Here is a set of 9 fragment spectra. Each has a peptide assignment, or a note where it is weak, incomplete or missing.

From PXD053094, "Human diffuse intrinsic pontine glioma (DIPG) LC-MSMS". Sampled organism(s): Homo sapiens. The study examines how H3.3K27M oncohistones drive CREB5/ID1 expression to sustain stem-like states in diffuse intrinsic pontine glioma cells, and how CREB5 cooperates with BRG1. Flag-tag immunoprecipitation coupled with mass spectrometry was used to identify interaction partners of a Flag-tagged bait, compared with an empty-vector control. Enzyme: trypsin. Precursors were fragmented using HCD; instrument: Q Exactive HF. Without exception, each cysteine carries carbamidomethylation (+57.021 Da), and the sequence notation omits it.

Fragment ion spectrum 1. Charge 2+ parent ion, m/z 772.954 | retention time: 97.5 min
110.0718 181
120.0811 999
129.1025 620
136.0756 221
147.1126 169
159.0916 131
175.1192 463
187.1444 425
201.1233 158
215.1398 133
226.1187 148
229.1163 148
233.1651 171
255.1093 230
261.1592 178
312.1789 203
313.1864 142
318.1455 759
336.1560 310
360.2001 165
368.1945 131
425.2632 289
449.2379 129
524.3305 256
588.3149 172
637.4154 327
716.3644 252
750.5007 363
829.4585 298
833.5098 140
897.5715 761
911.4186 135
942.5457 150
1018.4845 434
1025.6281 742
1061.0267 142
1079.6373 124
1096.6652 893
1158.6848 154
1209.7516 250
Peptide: STFLAQFLLVLHR, very high
Peak labels: 120.08 = imm F | 1096.67 = y9 | 897.57 = y7 | 318.15 = b3-H2O | 1025.63 = y8 | 175.12 = y1 | 750.50 = y6 | 637.42 = y5 | 336.16 = b3 | 425.26 = y3 | 524.33 = y4 | 1209.75 = y10 | 312.18 = y2 | 110.07 = imm H | 261.16 = FL internal | 233.17 = FL-CO internal | 313.19 = LAQ internal | 449.24 = b4 | 1079.64 = y9-NH3

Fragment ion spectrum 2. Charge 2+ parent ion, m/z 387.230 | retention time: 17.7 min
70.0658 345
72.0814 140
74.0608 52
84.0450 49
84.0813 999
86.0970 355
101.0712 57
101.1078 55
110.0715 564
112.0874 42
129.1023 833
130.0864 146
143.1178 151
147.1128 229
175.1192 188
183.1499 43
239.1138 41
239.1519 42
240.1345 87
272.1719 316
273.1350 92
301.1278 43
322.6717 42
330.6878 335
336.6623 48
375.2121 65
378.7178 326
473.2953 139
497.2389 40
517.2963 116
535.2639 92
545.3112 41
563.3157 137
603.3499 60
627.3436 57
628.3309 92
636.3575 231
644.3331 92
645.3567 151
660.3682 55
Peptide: KAGLAADK, high
Peak labels: 84.08 = imm K-NH3 | 129.10 = y1-H2O | 86.10 = imm L/I | 378.72 = parent-NH3 2+ | 147.11 = y1 | 645.36 = y7 | 130.09 = y1-NH3 | 517.30 = y5 | 628.33 = y7-NH3 | 240.13 = b3-NH3 | 627.34 = b7 | 101.11 = a1 | 239.15 = b3-H2O

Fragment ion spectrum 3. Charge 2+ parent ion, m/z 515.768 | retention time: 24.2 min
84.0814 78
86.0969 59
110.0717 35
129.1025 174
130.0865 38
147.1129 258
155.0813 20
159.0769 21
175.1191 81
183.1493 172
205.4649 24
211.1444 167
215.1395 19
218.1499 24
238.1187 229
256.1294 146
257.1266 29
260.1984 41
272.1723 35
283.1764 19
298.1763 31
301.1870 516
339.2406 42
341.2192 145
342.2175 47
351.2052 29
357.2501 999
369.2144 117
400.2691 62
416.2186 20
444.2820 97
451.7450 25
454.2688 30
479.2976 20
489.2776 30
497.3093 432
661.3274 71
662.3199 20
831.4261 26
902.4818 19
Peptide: AGAGLGDGERK, high
Peak labels: 147.11 = y1 | 129.10 = y1-H2O | 84.08 = imm K-NH3 | 661.33 = y6 | 86.10 = imm L/I | 130.09 = y1-NH3 | 489.28 = y4 | 257.13 = b4 | 831.43 = y8 | 451.75 = y9 2+ | 416.22 = y8 2+ | 902.48 = y9

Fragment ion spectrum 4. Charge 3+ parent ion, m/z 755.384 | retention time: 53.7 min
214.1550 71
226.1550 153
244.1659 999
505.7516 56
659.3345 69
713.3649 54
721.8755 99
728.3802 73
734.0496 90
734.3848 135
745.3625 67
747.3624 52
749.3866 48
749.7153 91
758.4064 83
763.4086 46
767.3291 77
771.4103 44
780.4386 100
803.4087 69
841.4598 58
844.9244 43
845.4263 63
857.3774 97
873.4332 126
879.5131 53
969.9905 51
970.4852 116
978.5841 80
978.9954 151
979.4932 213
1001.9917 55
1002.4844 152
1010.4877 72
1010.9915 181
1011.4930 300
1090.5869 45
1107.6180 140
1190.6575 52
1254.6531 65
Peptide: QLVARPDVVEM[Oxidation]HDVTAQDPK, high
Peak labels: 244.17 = y2 | 1011.49 = b18 2+ isotope | 1010.99 = b18 2+ | 226.16 = y2-H2O | 1002.48 = b18-NH3 2+ | 1107.62 = b10 | 734.38 = parent-CH4SO 3+ isotope | 873.43 = y8 | 780.44 = b7 | 749.72 = parent-NH3 3+ | 734.05 = parent-CH4SO 3+ | 758.41 = y7 | 978.58 = b9 | 1010.49 = y9 | 214.16 = a2 | 659.33 = y6 | 803.41 = b14 2+ | 745.36 = b13-NH3 2+ | 1254.65 = b11 | 845.43 = b15-NH3 2+ | 505.75 = y9 2+ | 1001.99 = b18-H2O 2+ | 879.51 = b8 | 1190.66 = b11-CH4SO | 749.39 = parent-H2O 3+ | 763.41 = b7-NH3 | 1090.59 = b10-NH3 | 844.92 = b15-H2O 2+

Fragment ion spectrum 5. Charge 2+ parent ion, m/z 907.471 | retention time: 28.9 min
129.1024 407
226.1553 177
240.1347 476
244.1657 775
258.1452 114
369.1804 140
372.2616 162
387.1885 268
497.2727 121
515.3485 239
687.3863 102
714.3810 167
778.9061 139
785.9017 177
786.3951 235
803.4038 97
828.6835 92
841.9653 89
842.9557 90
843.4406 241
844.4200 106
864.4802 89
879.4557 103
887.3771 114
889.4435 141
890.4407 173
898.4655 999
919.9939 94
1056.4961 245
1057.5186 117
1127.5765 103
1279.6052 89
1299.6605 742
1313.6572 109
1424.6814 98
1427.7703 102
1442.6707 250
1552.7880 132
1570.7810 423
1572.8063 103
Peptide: EKEKPKEEEWEKPK, very high
Peak labels: 898.47 = parent-H2O 2+ | 244.17 = y2 | 1299.66 = y10 | 240.13 = b2-H2O | 1570.78 = b12 | 129.10 = y1-H2O | 387.19 = b3 | 1442.67 = b11 | 1056.50 = y8-H2O | 226.16 = y2-H2O | 785.90 = b12 2+ | 714.38 = y11 2+ | 372.26 = y3 | 369.18 = b3-H2O | 778.91 = y12 2+ | 1552.79 = b12-H2O | 497.27 = b4-H2O | 258.15 = b2 | 1313.66 = b10 | 1127.58 = b9 | 687.39 = y5 | 1427.77 = y11 | 1424.68 = b11-H2O | 842.96 = y13 2+

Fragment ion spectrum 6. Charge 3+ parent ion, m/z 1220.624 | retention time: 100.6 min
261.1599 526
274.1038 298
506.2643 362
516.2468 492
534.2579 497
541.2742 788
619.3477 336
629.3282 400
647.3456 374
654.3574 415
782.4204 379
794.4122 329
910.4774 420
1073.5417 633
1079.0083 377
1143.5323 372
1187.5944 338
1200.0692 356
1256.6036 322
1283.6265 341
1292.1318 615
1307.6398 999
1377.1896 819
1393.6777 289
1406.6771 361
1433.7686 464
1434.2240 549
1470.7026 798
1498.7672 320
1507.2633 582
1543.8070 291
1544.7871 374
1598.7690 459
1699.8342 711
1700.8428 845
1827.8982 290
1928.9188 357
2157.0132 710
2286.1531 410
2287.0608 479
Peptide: IFSEGIFLGIALLEGGNTQTQYSFYQQLHEQK, very high
Peak labels: 1307.64 = y10 | 1700.84 = y13 isotope | 1377.19 = y24 2+ | 1470.70 = y11 | 541.27 = y4 | 1699.83 = y13 | 2157.01 = y18 | 1073.54 = y8 | 1292.13 = y22 2+ | 1507.26 = y26 2+ | 261.16 = b2 | 534.26 = b5 | 516.25 = b5-H2O | 1598.77 = y12 | 910.48 = y7 | 654.36 = y5 | 629.33 = b6-H2O | 782.42 = y6 | 1079.01 = y18 2+ | 647.35 = b6 | 1143.53 = y19 2+ | 506.26 = a5 | 1928.92 = y15 | 1200.07 = y20 2+ | 1283.63 = y22-NH3 2+ | 619.35 = a6 | 794.41 = b7 | 1256.60 = y21 2+ | 1498.77 = y26-NH3 2+ | 274.10 = SEG internal | 1827.90 = y14

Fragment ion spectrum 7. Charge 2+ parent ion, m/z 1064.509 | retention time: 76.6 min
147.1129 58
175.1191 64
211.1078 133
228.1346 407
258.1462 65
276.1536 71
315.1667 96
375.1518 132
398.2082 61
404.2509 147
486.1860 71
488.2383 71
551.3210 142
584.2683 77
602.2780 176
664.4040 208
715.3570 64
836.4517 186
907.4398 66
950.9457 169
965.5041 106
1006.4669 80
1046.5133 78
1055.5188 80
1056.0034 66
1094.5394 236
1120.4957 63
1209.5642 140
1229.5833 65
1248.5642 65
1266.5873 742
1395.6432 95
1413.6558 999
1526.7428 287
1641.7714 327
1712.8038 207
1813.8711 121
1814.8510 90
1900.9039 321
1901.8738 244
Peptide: VQSTADIFGDEEGDLFKEK, very high
Peak labels: 1413.66 = y12 | 1266.59 = y11 | 228.13 = b2 | 1641.77 = y14 | 1526.74 = y13 | 1094.54 = y9 | 664.40 = y5 | 1712.80 = y15 | 836.45 = y7 | 602.28 = b6 | 950.95 = y17 2+ | 404.25 = y3 | 551.32 = y4 | 1209.56 = y10 | 211.11 = b2-NH3 | 375.15 = STAD internal | 965.50 = y8 | 315.17 = b3 | 1395.64 = y12-H2O | 1006.47 = y18-NH3 2+ | 584.27 = b6-H2O | 276.15 = y2 | 1056.00 = parent-NH3 2+ | 258.15 = y2-H2O | 715.36 = b7 | 398.21 = b4-H2O | 147.11 = y1

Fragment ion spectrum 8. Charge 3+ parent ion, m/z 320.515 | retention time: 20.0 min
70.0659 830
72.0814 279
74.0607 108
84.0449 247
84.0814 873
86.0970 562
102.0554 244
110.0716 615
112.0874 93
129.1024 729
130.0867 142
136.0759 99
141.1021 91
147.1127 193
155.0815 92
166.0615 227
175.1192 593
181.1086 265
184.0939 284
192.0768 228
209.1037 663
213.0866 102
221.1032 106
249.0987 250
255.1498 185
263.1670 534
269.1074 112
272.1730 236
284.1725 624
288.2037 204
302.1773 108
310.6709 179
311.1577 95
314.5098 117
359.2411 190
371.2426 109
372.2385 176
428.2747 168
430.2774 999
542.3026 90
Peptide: KREEEIR, low; alternatively KREEELR, low
Leucine and isoleucine cannot be told apart here.
Peak labels (best match): 84.08 = imm K-NH3 | 175.12 = y1 | 86.10 = imm L/I | 84.04 = imm E-H2O | 102.06 = imm E | 288.20 = y2 | 314.51 = parent-H2O 3+ | 112.09 = imm R-NH3

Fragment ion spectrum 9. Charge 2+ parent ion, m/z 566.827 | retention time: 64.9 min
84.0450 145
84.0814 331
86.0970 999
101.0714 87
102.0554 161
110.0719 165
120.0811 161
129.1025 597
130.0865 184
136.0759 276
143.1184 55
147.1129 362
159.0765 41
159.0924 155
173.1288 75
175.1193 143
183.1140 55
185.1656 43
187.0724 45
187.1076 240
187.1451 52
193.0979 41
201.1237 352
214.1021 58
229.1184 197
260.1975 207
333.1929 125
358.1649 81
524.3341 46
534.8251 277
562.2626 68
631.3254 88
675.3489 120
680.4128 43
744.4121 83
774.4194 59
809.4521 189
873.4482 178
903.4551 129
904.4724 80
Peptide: RM[Oxidation]DLVLELK, very high
Peak labels: 86.10 = imm L/I | 129.10 = y1-H2O | 147.11 = y1 | 84.08 = imm K-NH3 | 534.83 = parent-CH4SO 2+ | 260.20 = y2 | 809.45 = b7-CH4SO | 130.09 = y1-NH3 | 873.45 = b7 | 102.06 = imm E | 84.05 = imm E-H2O | 631.33 = b5 | 744.41 = b6 | 680.41 = b6-CH4SO